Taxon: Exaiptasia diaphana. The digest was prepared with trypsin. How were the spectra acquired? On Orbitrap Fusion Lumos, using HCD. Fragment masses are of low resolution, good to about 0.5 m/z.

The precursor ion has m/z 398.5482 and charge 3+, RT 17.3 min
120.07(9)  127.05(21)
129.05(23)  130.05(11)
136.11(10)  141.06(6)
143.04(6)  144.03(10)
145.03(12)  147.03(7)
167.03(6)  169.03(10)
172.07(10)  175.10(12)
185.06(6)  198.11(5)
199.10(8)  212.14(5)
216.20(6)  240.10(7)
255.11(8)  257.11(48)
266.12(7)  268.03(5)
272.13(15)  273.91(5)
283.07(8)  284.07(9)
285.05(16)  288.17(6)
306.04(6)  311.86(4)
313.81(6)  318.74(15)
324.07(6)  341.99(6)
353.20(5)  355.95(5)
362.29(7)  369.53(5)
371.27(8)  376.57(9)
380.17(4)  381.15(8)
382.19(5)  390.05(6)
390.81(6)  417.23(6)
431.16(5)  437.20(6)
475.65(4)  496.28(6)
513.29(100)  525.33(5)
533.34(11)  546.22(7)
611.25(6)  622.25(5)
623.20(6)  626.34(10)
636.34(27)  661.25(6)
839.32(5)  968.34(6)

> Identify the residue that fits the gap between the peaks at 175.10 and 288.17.
Subtraction gives 113.07, which matches the residue mass of leucine or isoleucine (L/I) (113.08).

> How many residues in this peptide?
It contains 9 residues.

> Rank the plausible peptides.
KPEDIH(cam)EIR, probability 85%

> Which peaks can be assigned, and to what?
175.10 y1, 145.03 y2 2+, 533.34 y8 2+, 968.34 y7, 288.17 y2, 611.25 y4, 417.23 y3, 198.11 a2, 839.32 y6

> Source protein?
Pyruvate kinase (A0A913XAE5), residues 245 to 253.

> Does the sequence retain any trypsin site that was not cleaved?
The peptide contains none.